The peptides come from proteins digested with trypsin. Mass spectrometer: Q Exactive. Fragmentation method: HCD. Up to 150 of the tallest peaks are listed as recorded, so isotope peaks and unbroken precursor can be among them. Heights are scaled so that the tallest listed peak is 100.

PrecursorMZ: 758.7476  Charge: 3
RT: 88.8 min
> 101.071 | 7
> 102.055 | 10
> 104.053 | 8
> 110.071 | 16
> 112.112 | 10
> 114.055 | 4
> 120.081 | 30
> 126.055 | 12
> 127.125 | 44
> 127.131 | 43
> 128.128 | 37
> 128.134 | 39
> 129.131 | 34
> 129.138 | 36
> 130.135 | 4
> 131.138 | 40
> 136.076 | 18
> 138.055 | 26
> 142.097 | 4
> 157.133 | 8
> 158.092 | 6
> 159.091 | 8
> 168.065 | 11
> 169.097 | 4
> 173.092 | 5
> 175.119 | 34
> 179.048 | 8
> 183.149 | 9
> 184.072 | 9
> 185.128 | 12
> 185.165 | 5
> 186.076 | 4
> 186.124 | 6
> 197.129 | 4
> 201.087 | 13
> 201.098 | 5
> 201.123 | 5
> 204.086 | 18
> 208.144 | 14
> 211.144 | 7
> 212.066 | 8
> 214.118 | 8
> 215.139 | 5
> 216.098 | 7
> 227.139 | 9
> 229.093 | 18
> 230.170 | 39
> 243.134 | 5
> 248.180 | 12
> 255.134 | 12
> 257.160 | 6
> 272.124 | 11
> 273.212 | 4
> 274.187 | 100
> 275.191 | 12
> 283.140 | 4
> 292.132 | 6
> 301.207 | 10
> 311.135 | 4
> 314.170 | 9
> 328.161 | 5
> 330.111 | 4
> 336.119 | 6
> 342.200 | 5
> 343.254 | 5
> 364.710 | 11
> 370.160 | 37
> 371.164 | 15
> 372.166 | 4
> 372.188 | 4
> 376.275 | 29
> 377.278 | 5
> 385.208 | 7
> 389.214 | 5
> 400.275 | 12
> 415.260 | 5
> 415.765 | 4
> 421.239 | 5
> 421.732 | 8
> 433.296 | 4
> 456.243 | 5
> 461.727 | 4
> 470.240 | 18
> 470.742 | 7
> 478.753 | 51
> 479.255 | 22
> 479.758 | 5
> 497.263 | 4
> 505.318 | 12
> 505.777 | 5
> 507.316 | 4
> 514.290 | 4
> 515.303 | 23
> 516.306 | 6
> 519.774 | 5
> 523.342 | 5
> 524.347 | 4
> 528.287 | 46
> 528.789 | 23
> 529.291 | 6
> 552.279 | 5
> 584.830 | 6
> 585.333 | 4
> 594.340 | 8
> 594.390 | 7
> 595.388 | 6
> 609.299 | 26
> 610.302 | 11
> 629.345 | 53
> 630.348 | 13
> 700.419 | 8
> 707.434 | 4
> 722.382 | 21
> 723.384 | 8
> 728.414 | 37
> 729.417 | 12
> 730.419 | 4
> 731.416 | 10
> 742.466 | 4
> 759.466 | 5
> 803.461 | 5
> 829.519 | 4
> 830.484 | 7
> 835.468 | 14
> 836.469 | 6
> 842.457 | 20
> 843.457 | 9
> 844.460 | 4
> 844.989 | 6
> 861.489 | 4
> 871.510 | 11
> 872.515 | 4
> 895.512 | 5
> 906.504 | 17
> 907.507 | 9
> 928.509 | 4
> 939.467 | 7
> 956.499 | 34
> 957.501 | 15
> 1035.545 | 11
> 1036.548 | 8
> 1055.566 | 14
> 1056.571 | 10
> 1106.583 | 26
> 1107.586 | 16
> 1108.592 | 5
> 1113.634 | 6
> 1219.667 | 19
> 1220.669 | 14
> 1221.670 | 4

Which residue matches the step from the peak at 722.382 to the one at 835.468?
The spacing comes out at 113.086. That corresponds to leucine or isoleucine (L/I), residue mass 113.084.

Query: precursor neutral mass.
By the relation M = (m/z − 1.00728) × 3, M is 2273.221 Da.

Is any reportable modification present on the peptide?
Yes, modified as follows: a TMT 6/10/11-plex tag on the N-terminus.

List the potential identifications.
[TMT6plex]-AVDNVNNVIAEAIIGYDVR [0.99]

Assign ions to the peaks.
ion	m/z
immonium E	102.055
reporter	127.125
reporter	127.131
reporter	128.128
reporter	128.134
reporter	129.131
reporter	129.138
reporter	130.135
reporter	131.138
immonium Y	136.076
y1-NH3	158.092
y1	175.119
whole tag	230.170
y2-NH3	257.160
int. AEA	272.124
a1	273.212
y2	274.187
y2 isotope	275.191
b1	301.207
int. IAE	314.170
int. NVN	328.161
int. GYD	336.119
y3-NH3	372.188
int. IAEA	385.208
y3	389.214
b2	400.275
b3	515.303
b3 isotope	516.306
y4	552.279
y5	609.299
y5 isotope	610.302
b4	629.345
b4 isotope	630.348
a5	700.419
y6	722.382
y6 isotope	723.384
b5	728.414
b5 isotope	729.417
b5 2nd isotope	730.419
y7	835.468
y7 isotope	836.469
b6	842.457
b6 isotope	843.457
b6 2nd isotope	844.460
y8	906.504
y8 isotope	907.507
a7	928.509
b7-NH3	939.467
b7	956.499
b7 isotope	957.501
y9	1035.545
y9 isotope	1036.548
b8	1055.566
b8 isotope	1056.571
y10	1106.583
y10 isotope	1107.586
y10 2nd isotope	1108.592
y11	1219.667
y11 isotope	1220.669
y11 2nd isotope	1221.670

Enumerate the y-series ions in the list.
y1, y2, y3, y4, y5, y6, y7, y8, y9, y10 and y11.

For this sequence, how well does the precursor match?
Theoretical m/z = 758.7479, thus error = -0.4 ppm.

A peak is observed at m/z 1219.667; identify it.
The ion at m/z 1219.667 is y11, corresponding to the last 11 residues (IAEAIIGYDVR), charge 1+.

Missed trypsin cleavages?
None.